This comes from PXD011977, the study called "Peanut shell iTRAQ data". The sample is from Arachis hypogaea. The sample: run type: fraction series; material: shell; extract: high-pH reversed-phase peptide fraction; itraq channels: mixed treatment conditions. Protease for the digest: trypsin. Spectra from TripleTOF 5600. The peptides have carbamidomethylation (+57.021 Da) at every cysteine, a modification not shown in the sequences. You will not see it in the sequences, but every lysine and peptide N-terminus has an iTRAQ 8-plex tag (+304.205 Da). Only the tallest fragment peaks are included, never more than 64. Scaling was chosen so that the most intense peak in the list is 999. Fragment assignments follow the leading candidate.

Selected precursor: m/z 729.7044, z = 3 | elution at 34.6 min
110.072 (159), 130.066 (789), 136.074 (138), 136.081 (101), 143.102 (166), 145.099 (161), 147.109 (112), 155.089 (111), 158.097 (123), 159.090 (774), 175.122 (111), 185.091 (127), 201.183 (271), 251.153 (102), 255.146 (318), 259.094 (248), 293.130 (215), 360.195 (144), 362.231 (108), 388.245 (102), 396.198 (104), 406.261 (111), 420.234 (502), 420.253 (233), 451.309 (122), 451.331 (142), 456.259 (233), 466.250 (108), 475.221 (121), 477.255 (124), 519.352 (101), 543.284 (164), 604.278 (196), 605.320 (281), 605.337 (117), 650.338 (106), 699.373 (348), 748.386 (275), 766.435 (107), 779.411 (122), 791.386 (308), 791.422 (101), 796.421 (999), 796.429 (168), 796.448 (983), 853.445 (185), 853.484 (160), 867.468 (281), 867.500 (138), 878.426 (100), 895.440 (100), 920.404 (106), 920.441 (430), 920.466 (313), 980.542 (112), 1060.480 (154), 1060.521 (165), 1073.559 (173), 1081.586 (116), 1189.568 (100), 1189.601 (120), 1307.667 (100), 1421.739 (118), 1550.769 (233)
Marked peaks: y1 = 175.12; y4 = 456.26; y5 = 543.28; y7 = 699.37; y8 = 796.43; y9 = 867.47; y10 = 980.54; y11 = 1081.59; b1 = 420.23; b2 = 477.26; b3 = 605.32; b4 = 791.39; b5 = 920.44; y2-NH3 = 255.15; y8-NH3 = 779.41; b7-H2O = 1189.57; immonium W = 159.09
Proposed peptides:
1. N[+0.9840]GQWEWTLAPGVSPSPR (confidence 0.99)
Mods: deamidation on N1
Elemental formula: C92[13C]7H147N26[15N]O29
Matched intensity: 33%
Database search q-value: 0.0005
Observed mass: 2186.091 Da
Residues whose order the peaks leave open: G11-V12, P14-P16